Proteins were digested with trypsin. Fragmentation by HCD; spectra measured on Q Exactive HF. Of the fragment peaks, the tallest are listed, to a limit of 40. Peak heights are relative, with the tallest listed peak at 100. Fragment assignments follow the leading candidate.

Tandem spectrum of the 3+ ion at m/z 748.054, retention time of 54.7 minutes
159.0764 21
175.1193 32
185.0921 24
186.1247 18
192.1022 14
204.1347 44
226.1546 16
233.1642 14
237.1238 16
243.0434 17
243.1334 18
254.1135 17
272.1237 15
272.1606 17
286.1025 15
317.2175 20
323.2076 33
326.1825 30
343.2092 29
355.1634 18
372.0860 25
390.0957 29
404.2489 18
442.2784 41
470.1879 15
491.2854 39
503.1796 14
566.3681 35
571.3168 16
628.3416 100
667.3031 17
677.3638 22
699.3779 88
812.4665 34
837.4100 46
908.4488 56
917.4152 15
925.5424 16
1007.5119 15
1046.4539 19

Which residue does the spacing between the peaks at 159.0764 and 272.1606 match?
The interval measures 113.0842 and matches leucine or isoleucine (L/I), residue mass 113.0841.

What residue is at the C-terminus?
Arginine, i.e. R.

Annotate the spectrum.
175.1193 [y1 +R], 343.2092 [y3 +PA], 442.2784 [y4 +V], 571.3168 [y5 +E], 628.3416 [y6 +G], 699.3779 [y7 +A], 812.4665 [y8 +L], 925.5424 [y9 +L], 159.0764 [b2 +SA], 272.1606 [b3 +L], 326.1825 [y3-NH3], 243.1334 [internal EL]

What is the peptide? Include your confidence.
SALPTSGSSTGELELLAGEVPAR
Posterior probability: 99%

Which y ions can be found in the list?
y1, y3, y4, y5, y6, y7, y8 and y9.